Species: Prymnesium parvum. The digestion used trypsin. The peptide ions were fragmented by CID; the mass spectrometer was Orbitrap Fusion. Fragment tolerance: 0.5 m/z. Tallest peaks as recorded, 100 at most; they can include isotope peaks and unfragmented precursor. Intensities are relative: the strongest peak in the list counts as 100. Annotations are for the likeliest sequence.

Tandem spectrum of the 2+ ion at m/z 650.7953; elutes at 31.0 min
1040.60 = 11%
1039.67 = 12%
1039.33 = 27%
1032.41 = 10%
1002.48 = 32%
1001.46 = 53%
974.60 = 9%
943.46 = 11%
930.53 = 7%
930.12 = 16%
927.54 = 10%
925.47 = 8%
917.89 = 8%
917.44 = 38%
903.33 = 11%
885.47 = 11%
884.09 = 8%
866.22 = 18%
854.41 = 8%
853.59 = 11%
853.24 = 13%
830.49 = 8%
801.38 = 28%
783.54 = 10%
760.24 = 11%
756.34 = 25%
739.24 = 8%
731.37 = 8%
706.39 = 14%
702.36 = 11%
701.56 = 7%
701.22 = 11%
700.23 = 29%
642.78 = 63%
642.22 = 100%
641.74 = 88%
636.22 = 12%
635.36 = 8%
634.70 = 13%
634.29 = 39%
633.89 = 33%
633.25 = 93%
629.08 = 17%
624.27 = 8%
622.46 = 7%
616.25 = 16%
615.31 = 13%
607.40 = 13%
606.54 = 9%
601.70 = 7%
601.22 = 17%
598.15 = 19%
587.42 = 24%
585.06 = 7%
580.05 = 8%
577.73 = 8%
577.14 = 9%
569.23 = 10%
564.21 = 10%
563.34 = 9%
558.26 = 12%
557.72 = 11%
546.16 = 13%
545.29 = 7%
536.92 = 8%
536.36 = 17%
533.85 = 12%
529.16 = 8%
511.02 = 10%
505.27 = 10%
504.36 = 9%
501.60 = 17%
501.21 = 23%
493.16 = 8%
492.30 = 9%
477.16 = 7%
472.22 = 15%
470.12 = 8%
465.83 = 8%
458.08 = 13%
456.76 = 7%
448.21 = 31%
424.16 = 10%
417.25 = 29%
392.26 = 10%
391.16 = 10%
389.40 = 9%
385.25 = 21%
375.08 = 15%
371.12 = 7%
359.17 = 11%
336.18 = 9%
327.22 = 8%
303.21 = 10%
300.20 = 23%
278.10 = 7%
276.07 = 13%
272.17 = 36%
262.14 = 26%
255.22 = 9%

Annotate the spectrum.
y2	262.14
y3	391.16
y4	448.21
y5	563.34
y6	700.23
y7	801.38
y8	930.53
y8(2+)	465.83
y9	1001.46
b2	300.20
b3	371.12
b5	601.22
y5-H2O	545.29
y5-NH3	546.16
y8-H2O(2+)	456.76
a2	272.17
a4	472.22
precursor-H2O(2+)	642.22
y6+i	701.22
y9+i	1002.48

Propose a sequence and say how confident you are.
  WLAETHDGESR (confidence 0.99)

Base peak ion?
The ion precursor-H2O(2+) gives the peak at m/z 642.22; it corresponds to the whole peptide after loss of water.

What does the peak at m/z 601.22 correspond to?
Ion b5 is the peak at m/z 601.22: the first 5 residues (WLAET), charge 1+.

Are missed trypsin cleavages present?
Missed sites: 0.

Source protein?
Response regulatory domain-containing protein (AB1Y20_011391, A0AB34IPE8), residues 566 to 576.